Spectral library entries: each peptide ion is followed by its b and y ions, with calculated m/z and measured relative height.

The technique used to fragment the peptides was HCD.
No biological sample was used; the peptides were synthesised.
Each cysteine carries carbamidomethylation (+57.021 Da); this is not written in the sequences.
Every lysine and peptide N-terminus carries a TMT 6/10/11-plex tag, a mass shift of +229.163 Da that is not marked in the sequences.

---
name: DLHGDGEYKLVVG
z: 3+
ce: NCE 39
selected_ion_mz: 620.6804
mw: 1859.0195
peaks:
- [175.108, 71, "y2"]
- [298.174, 500, "b3++"]
- [326.684, 262, "b4++"]
- [345.197, 500, "b1"]
- [384.198, 810, "b5++"]
- [412.709, 452, "b6++"]
- [458.281, 691, "b2"]
- [477.230, 1000, "b7++"]
- [558.762, 310, "b8++"]
- [595.340, 214, "b3"]
- [737.391, 214, "b9++"]
- [744.518, 71, "y5"]
- [767.389, 71, "b5"]
- [793.933, 95, "b10++"]
- [824.410, 48, "b6"]
- [953.453, 95, "b7"]

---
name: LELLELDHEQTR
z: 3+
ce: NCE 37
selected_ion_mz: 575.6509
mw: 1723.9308
peaks:
- [175.119, 120, "y1"]
- [276.167, 60, "y2"]
- [335.667, 490, "y5++"]
- [343.254, 100, "b1"]
- [393.180, 160, "y6++"]
- [404.225, 260, "y3"]
- [449.723, 130, "y7++"]
- [472.297, 580, "b2"]
- [514.244, 40, "y8++"]
- [533.268, 530, "y4"]
- [570.786, 30, "y9++"]
- [585.381, 1000, "b3"]
- [596.842, 70, "b8++"]
- [627.328, 20, "y10++"]
- [661.364, 60, "b9++"]
- [670.327, 660, "y5"]
- [691.849, 10, "y11++"]
- [698.465, 600, "b4"]
- [725.393, 30, "b10++"]
- [775.917, 10, "b11++"]
- [785.354, 480, "y6"]
- [827.508, 650, "b5"]
- [898.438, 240, "y7"]
- [940.592, 60, "b6"]
- [1027.480, 180, "y8"]
- [1055.619, 290, "b7"]
- [1140.564, 50, "y9"]
- [1253.648, 10, "y10"]

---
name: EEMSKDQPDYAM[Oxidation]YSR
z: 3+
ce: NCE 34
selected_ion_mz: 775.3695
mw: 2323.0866
peaks:
- [175.119, 160, "y1"]
- [262.151, 30, "y2"]
- [359.213, 100, "b1"]
- [425.214, 40, "y3"]
- [488.255, 110, "b2"]
- [532.297, 60, "b5++"]
- [589.810, 1000, "b6++"]
- [619.296, 40, "b3"]
- [653.839, 350, "b7++"]
- [702.366, 30, "b8++"]
- [706.328, 20, "b4"]
- [759.879, 660, "b9++"]
- [806.350, 100, "y6"]
- [841.411, 100, "b10++"]
- [853.406, 20, "y12++"]
- [876.929, 140, "b11++"]
- [950.447, 30, "b12++"]
- [983.448, 20, "y14++"]
- [1018.430, 50, "y8"]
- [1031.979, 10, "b13++"]
- [1075.495, 30, "b14++"]
- [1146.488, 60, "y9"]

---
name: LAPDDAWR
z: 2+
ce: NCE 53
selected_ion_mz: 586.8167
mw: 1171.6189
peaks:
- [175.119, 1000, "y1"]
- [343.254, 720, "b1"]
- [361.198, 90, "y2"]
- [414.291, 450, "b2"]
- [432.235, 370, "y3"]
- [547.262, 90, "y4"]
- [626.371, 80, "b4"]
- [662.289, 10, "y5"]
- [741.398, 120, "b5"]
- [759.342, 10, "y6"]

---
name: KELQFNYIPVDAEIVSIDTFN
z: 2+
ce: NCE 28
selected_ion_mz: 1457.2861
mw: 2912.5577
peaks:
- [280.129, 30, "y2"]
- [609.288, 70, "y5"]
- [696.320, 150, "y6"]
- [716.471, 40, "b2"]
- [795.388, 110, "y7"]
- [846.000, 80, "b10++"]
- [903.514, 270, "b11++"]
- [908.472, 60, "y8"]
- [939.032, 80, "b12++"]
- [957.613, 60, "b4"]
- [1003.554, 430, "b13++"]
- [1060.096, 620, "b14++"]
- [1104.682, 80, "b5"]
- [1108.552, 50, "y10"]
- [1109.630, 810, "b15++"]
- [1153.146, 340, "b16++"]
- [1209.688, 70, "b17++"]
- [1218.725, 80, "b6"]
- [1267.201, 420, "b18++"]
- [1317.725, 180, "b19++"]
- [1381.788, 170, "b7"]
- [1391.259, 150, "b20++"]
- [1419.700, 260, "y13"]
- [1494.872, 1000, "b8"]
- [1806.020, 40, "b11"]

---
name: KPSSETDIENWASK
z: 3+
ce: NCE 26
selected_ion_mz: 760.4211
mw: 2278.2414
peaks:
- [294.218, 100, "b1++"]
- [360.716, 20, "y4++"]
- [376.276, 160, "y1"]
- [386.260, 20, "b3++"]
- [417.737, 20, "y5++"]
- [429.776, 20, "b4++"]
- [463.308, 560, "y2"]
- [482.258, 10, "y6++"]
- [494.297, 120, "b5++"]
- [534.345, 790, "y3"]
- [544.821, 80, "b6++"]
- [587.428, 120, "b1"]
- [602.335, 1000, "b7++"]
- [658.877, 450, "b8++"]
- [720.424, 320, "y4"]
- [723.398, 780, "b9++"]
- [780.419, 890, "b10++"]
- [834.467, 310, "y5"]
- [846.918, 40, "y13++"]
- [873.459, 400, "b11++"]
- [908.978, 260, "b12++"]
- [952.494, 70, "b13++"]
- [963.510, 200, "y6"]
- [987.588, 20, "b5"]
- [1076.594, 120, "y7"]
- [1088.635, 10, "b6"]
- [1191.621, 20, "y8"]
- [1203.662, 50, "b7"]
- [1292.668, 20, "y9"]
- [1316.746, 40, "b8"]
- [1445.789, 40, "b9"]
- [1559.832, 30, "b10"]
- [1692.828, 20, "y13"]

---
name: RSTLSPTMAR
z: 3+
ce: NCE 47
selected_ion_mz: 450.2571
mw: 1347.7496
peaks:
- [175.119, 1000, "y1"]
- [193.639, 310, "b1++"]
- [237.155, 70, "b2++"]
- [246.156, 150, "y2"]
- [287.679, 180, "b3++"]
- [288.152, 40, "y5++"]
- [344.221, 50, "b4++"]
- [377.197, 200, "y3"]
- [386.271, 70, "b1"]
- [387.737, 380, "b5++"]
- [436.264, 50, "b6++"]
- [473.303, 80, "b2"]
- [478.244, 520, "y4"]
- [486.787, 60, "b7++"]
- [574.351, 70, "b3"]
- [575.297, 430, "y5"]
- [662.329, 180, "y6"]
- [687.435, 50, "b4"]
- [774.467, 40, "b5"]

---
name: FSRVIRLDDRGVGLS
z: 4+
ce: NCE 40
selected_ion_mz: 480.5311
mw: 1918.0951
peaks:
- [106.050, 792, "y1"]
- [219.134, 113, "y2"]
- [310.690, 302, "b3++"]
- [330.213, 245, "b6+++"]
- [360.224, 57, "b4++"]
- [377.239, 226, "b1"]
- [406.250, 1000, "b8+++"]
- [416.766, 151, "b5++"]
- [444.593, 472, "b9+++"]
- [464.271, 132, "b2"]
- [485.951, 76, "y13+++"]
- [494.816, 94, "b6++"]
- [515.633, 94, "b11+++"]
- [548.656, 113, "b12+++"]
- [551.358, 113, "b7++"]
- [567.663, 453, "b13+++"]
- [588.346, 472, "y6"]
- [605.358, 113, "b14+++"]
- [608.872, 283, "b8++"]
- [650.373, 208, "y12++"]
- [666.385, 208, "b9++"]
- [703.373, 264, "y7"]
- [931.484, 76, "y9"]